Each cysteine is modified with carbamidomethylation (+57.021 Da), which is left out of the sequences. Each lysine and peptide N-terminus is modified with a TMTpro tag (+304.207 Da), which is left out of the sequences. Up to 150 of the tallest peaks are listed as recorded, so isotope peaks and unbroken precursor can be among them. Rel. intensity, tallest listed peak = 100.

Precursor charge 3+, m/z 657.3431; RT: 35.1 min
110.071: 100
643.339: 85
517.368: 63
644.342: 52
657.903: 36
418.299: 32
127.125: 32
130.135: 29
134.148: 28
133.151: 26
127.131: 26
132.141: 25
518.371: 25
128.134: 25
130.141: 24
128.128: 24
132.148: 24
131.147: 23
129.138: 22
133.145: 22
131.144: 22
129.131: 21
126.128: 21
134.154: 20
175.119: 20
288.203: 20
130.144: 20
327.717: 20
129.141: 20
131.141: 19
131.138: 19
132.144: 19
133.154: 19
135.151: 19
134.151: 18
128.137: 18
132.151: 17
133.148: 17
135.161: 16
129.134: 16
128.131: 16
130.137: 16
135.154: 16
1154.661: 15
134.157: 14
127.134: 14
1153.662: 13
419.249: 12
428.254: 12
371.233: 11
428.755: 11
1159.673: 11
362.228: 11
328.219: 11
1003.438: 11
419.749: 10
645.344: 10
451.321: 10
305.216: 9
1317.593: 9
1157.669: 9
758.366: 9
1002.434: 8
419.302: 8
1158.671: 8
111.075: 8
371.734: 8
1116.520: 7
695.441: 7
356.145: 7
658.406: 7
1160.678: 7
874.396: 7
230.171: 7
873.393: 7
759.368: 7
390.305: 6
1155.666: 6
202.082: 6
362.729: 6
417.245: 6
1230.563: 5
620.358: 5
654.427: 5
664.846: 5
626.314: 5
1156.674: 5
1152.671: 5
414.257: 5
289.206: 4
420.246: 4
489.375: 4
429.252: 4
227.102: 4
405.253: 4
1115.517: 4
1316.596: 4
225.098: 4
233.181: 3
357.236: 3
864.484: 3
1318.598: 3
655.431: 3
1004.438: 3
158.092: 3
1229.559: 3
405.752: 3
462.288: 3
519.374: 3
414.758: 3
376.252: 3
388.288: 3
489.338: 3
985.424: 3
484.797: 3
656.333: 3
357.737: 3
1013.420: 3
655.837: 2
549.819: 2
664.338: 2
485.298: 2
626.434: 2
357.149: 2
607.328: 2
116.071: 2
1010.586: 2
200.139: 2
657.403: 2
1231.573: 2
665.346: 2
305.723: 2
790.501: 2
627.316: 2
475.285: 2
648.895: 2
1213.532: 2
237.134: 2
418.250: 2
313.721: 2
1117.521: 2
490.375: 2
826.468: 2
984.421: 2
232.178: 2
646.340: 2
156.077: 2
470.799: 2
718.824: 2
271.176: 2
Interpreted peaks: 175.119 y1; 288.203 y2; 417.245 y3; 643.339 y5; 758.366 y6; 873.393 y7; 1002.434 y8; 1115.517 y9; 1229.559 y10; 1316.596 y11; 418.299 b1; 517.368 b2; 654.427 b3; 327.717 b3(2+); 371.233 b4(2+); 428.254 b5(2+); 484.797 b6(2+); 664.338 b9(2+); 158.092 y1-NH3; 271.176 y2-NH3; 626.314 y5-NH3; 984.421 y8-H2O; 985.424 y8-NH3; 718.824 y12-NH3(2+); 362.228 b4-H2O(2+); 419.249 b5-H2O(2+); 390.305 a1; 489.375 a2; 626.434 a3; 202.082 internal-SN; 225.098 internal-HS; 227.102 internal-PE; 237.134 internal-VH; 356.145 internal-PEE; 110.071 H immonium; 305.216 whole tag; 126.128 tag reporter; 127.125 tag reporter; 127.131 tag reporter; 127.134 tag reporter; 128.128 tag reporter; 128.131 tag reporter; 128.134 tag reporter; 128.137 tag reporter; 129.131 tag reporter; 129.134 tag reporter; 129.138 tag reporter; 129.141 tag reporter; 130.135 tag reporter; 130.137 tag reporter; 130.141 tag reporter; 130.144 tag reporter; 131.138 tag reporter; 131.141 tag reporter; 131.144 tag reporter; 131.147 tag reporter; 132.141 tag reporter; 132.144 tag reporter; 132.148 tag reporter; 132.151 tag reporter; 133.145 tag reporter; 133.148 tag reporter; 133.151 tag reporter; 133.154 tag reporter; 134.148 tag reporter; 134.151 tag reporter; 134.154 tag reporter; 134.157 tag reporter; 135.151 tag reporter; 135.154 tag reporter; 135.161 tag reporter; 111.075 H immonium+i; 289.206 y2+i; 328.219 b3(2+)+i; 357.149 internal-PEE+i; 362.729 b4-H2O(2+)+i; 371.734 b4(2+)+i; 418.250 y3+i; 419.302 b1+i; 419.749 b5-H2O(2+)+i; 428.755 b5(2+)+i; 485.298 b6(2+)+i; 490.375 a2+i; 518.371 b2+i; 519.374 b2+2i; 627.316 y5-NH3+i; 644.342 y5+i; 645.344 y5+2i; 655.431 b3+i; 759.368 y6+i; 874.396 y7+i
Proposed peptide: LVHSNLEDDPEEIR 0.99
Formula: C78[13C]7H137N21[15N]2O30
Intensity explained: 83%
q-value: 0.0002
Neutral mass: 1969.007 Da

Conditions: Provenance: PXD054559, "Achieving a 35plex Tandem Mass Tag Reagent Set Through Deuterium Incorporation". Material from Homo sapiens was analysed. Sample details: material: cells. The digestion used trypsin. Frag. method: HCD.